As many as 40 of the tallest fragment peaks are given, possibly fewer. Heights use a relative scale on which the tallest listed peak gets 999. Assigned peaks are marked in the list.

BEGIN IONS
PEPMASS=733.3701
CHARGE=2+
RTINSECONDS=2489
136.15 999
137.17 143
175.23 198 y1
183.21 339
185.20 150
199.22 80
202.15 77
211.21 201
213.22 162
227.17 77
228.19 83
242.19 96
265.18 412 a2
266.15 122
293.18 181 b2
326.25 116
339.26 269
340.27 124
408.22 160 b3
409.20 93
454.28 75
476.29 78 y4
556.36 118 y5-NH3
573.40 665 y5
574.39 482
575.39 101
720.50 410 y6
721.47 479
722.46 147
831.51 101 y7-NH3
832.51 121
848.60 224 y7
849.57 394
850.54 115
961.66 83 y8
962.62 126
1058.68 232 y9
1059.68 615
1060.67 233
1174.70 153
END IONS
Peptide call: YEDPLQFPTSLR - 99%
Modifications: none; Monoisotopic mass: 1464.7249 Da; Error: +0.5 ppm; Matched intensity: 32%; Protein: Alpha-2-macroglobulin receptor-associated protein (411533, A0A7M7R552); Residues: 36-47; Observed mass: 1464.726 Da; Residues the ladder does not order: Y1-E2, T9-L11

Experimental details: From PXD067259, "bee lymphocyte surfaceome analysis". organism=Apis mellifera. The sample: material: hemocytes; extract: cell-surface tryptic shaving peptides. Proteins were proteolysed with trypsin. The peptide ions were fragmented by HCD; the mass spectrometer was Orbitrap Exploris 240. MS2 resolution: low (0.5 m/z tolerance).